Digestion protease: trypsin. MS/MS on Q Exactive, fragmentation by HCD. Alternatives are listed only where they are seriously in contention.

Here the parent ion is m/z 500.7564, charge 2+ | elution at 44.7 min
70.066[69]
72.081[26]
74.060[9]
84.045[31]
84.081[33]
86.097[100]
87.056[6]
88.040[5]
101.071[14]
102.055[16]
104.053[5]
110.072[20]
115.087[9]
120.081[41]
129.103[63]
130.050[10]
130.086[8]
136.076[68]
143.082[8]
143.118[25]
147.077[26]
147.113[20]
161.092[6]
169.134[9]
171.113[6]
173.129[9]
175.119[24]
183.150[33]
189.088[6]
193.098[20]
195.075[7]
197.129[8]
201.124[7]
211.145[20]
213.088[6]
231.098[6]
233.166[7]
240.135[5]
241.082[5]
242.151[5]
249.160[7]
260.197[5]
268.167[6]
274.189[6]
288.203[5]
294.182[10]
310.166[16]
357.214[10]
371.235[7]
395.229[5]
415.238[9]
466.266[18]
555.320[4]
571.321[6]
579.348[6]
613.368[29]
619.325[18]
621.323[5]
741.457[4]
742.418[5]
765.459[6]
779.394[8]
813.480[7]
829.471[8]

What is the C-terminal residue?
K, that is, lysine.

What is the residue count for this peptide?
A total of 8 residues.

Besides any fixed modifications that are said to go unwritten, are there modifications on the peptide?
No, there is none to report.

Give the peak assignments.
y1 (147.113) | y2 (294.182) | y3 (395.229) | y4 (466.266) | y5 (579.348) | y6 (742.418) | y1-H2O (129.103) | y1-NH3 (130.086) | b2-H2O (241.082) | a1 (102.055) | a2 (231.098) | immonium T (74.060) | immonium E-H2O (84.045) | immonium K-NH3 (84.081) | immonium L/I (86.097) | immonium F (120.081) | immonium Y (136.076)

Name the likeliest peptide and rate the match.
{"EEYIATFK": "99%"}

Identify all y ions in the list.
y1, y2, y3, y4, y5 and y6.

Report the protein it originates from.
Neurexin-1 (Nrxn1, Q9CS84), residues 280 to 287.